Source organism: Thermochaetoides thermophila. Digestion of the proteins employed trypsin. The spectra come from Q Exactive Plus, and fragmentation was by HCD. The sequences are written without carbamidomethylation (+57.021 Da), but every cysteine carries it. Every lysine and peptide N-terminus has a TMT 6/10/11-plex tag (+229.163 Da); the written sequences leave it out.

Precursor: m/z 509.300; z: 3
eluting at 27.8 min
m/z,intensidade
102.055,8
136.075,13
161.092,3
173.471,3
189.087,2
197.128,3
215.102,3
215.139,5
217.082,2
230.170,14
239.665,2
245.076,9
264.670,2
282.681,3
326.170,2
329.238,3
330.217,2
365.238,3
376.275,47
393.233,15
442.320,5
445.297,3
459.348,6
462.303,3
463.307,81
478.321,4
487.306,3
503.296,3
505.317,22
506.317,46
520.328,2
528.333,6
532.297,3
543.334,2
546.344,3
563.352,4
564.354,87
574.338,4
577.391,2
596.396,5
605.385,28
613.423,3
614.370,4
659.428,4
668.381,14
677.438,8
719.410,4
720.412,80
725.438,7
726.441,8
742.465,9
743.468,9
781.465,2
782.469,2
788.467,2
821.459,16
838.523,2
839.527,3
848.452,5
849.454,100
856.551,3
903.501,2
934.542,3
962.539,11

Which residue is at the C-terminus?
K = lysine.

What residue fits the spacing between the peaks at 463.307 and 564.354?
The spacing of 101.047 matches threonine (T), whose residue mass is 101.048.

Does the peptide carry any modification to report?
No modifications to list.

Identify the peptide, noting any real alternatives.
YIVDELTSK - 99%

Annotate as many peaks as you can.
376.275  y1 +K
463.307  y2 +S
564.354  y3 +T
282.681  y3^2+
677.438  y4 +L
393.233  b1 +Y
506.317  b2 +I
605.385  b3 +V
720.412  b4 +D
849.454  b5 +E
962.539  b6 +L
445.297  y2-H2O
546.344  y3-H2O
659.428  y4-H2O
330.217  y4-H2O^2+
788.467  y5-H2O
903.501  y6-H2O
365.238  a1
478.321  a2
577.391  a3
821.459  a5
934.542  a6
503.296  p-H2O^3+
161.092  internal-TS-CO
189.087  internal-TS
197.128  internal-LT-H2O
215.102  internal-VD
215.139  internal-LT
217.082  internal-DE-CO
245.076  internal-DE
102.055  immonium E
136.075  immonium Y
230.170  whole tag

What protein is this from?
C-8 sterol isomerase (CTHT_0062240, G0SE32, Chaetomium thermophilum), residues 83 to 91.